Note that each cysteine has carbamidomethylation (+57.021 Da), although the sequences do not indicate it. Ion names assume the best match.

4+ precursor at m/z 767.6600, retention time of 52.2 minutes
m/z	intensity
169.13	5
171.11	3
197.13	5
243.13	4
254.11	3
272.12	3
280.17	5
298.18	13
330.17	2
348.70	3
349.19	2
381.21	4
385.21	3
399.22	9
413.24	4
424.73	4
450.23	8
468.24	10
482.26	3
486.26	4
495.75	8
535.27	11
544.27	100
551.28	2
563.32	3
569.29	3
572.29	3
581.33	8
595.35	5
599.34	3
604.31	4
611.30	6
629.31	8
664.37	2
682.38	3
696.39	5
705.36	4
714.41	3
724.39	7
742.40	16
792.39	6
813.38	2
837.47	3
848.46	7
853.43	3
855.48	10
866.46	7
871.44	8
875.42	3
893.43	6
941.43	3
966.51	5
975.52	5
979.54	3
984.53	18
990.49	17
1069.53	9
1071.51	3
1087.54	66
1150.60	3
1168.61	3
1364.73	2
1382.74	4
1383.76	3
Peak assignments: 169.13: internal-PV-CO, 171.11: b2, 197.13: internal-PV, 243.13: internal-LE, 280.17: internal-PSI-H2O, 298.18: internal-PSI, 330.17: internal-LES, 385.21: internal-PVTS, 399.22: internal-PSIT, 413.24: b4, 482.26: b5-H2O, 486.26: internal-PVTST, 495.75: y9(2+), 535.27: y10-H2O(2+), 544.27: y10(2+), 595.35: internal-PSITPV, 599.34: internal-PVTSTI, 604.31: y5, 611.30: b6-H2O, 629.31: b6, 705.36: y6, 714.41: a7, 724.39: b7-H2O, 742.40: b7, 792.39: y7, 837.47: b8-H2O, 855.48: b8, 875.42: y8-H2O, 893.43: y8, 966.51: b9-H2O, 984.53: b9, 990.49: y9, 1069.53: y10-H2O, 1087.54: y10, 1150.60: b11-H2O, 1168.61: b11, 1364.73: b13-H2O, 1382.74: b13
Proposed sequence: LGLESEILEPSITPVTSTIPPTSTSNQQK
Probability: 0.99
Lower-ranked matches: none found
Elemental formula: C133H223N33O49
Calculated mass: 3066.5972 Da
Intensity explained: 78%
Bonds covered: 14 of 28
Source protein: WW domain-binding protein 4 (WBP4, O75554)
Protein positions: 83-111
Taxon: Homo sapiens
Precursor neutral mass: 3066.611 Da

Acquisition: The origin of the sample is Homo sapiens. The digestion used trypsin. Fragment ions were generated by HCD.